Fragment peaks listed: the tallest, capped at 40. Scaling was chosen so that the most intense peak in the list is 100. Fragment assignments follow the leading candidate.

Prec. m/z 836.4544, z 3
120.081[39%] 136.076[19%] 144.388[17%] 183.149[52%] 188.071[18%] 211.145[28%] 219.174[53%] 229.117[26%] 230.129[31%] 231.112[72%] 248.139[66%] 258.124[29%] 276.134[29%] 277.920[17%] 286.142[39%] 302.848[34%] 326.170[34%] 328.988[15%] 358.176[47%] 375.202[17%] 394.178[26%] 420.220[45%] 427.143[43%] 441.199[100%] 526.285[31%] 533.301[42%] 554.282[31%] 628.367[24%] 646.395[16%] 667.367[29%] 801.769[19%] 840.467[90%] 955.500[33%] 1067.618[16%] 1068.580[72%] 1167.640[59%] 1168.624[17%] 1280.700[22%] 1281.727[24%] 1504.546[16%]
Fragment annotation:
mz,ion
420.22,y4
533.30,y5 +I
646.40,y6 +I
840.47,y8 +GH
955.50,y9 +D
1068.58,y10 +L
1167.64,y11 +V
276.13,b2 +QF
375.20,b3 +V
526.29,y10-NH3++
258.12,b2-H2O
358.18,b3-NH3
248.14,a2
183.15,int(LP-CO)
211.15,int(LP)
229.12,int(VE)
286.14,int(VEG)
326.17,int(PID)
441.20,int(PIDD)
554.28,int(PIDDI)
667.37,int(PIDDIL)
120.08,F immonium
First choice: QFVEGLPIDDILVLDGHIIGTSR
Conf.: strong, 90%
Calculated mass: 2506.3431 Da; Intensity explained: 66%; Backbone bonds with an ion: 9 of 22; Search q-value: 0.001; Source protein: Alkaline phosphatase (AFUA_2G03110, Q4WI47); Location: 117-139; Neutral mass: 2506.341 Da; Residues the ladder does not order: Q1-F2, E4-L12, G16-H17, G20-R23

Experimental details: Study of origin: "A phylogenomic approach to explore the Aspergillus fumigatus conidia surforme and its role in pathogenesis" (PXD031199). Sample conditions: material: conidial surface peptides (trypsin shaving); medium: potato dextrose agar. The sample was digested using trypsin. Instrument = Q Exactive HF.